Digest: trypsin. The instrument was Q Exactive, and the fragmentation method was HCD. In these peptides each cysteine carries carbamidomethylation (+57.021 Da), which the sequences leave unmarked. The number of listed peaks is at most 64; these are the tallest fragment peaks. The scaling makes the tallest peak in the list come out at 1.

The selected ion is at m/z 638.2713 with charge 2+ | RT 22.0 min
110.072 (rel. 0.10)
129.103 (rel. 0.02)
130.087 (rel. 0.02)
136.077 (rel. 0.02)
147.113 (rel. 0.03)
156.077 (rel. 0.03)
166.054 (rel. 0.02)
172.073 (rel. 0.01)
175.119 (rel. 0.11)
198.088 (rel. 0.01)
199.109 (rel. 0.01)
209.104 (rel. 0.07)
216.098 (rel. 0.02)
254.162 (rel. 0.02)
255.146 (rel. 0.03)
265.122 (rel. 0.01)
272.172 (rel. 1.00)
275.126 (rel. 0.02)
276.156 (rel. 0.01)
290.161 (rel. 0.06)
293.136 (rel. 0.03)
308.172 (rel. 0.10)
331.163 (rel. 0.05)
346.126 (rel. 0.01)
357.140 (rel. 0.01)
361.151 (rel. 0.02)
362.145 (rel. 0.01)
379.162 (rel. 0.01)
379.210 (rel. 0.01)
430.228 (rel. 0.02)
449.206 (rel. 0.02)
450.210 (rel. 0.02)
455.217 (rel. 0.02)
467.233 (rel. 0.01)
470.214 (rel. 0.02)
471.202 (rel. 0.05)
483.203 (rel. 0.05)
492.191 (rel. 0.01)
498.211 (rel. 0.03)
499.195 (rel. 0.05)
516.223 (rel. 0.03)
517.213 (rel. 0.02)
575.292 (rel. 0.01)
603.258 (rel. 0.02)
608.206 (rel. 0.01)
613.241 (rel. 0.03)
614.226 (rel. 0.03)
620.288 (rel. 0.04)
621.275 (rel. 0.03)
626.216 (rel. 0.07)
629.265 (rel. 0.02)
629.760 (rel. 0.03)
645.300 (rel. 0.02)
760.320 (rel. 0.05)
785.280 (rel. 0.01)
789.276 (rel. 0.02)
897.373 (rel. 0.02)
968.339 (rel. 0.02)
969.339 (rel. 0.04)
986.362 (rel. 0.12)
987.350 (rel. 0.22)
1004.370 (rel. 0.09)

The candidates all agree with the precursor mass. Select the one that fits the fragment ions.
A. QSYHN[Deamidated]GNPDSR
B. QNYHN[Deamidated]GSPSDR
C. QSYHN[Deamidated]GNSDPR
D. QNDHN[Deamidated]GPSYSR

Result: C, QSYHN[Deamidated]GNSDPR. The counts of b and y ions that match are 7 for A, 2 for B, 9 for C and 2 for D.

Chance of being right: 98%
Fragment annotation: y1 175.119, y2 272.172, y6 645.300, y7 760.320, y8 897.373, b2 216.098, b3 379.162, b4 516.223, b9 1004.370, y2-H2O 254.162, y2-NH3 255.146, b2-H2O 198.088, b3-H2O 361.151, b4-H2O 498.211, b4-NH3 499.195, b5-H2O 613.241, b5-NH3 614.226, b7-NH3 785.280, b9-H2O 986.362, b9-NH3 987.350, prec-H2O(2+) 629.265, prec-NH3(2+) 629.760, internal-GN 172.073, Imm-H 110.072, Imm-Y 136.077